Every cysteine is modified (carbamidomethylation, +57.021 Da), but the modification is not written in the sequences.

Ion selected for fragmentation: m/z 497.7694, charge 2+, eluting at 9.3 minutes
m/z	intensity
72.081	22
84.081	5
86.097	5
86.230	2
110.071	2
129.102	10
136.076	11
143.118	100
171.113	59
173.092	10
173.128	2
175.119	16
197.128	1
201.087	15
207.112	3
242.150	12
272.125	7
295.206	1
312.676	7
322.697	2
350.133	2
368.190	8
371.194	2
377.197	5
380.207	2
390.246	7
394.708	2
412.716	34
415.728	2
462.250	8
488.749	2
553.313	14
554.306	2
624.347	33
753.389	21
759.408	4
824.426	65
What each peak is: -
Proposed sequence: none found
Neutral mass: 993.524 Da

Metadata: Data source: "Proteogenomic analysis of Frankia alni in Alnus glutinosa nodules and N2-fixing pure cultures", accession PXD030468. Pellets lysed in LDS buffer with bead-beating, short SDS-PAGE, single-band in-gel reduction, iodoacetamide alkylation and trypsin digestion. NanoLC C18 60 min gradient on a Q Exactive HF, Top20 data-dependent acquisition, spectral counting. Sample conditions: organism: Frankia alni; strain: ACN14a. Proteolytic enzyme: trypsin. Acquired on Q Exactive HF.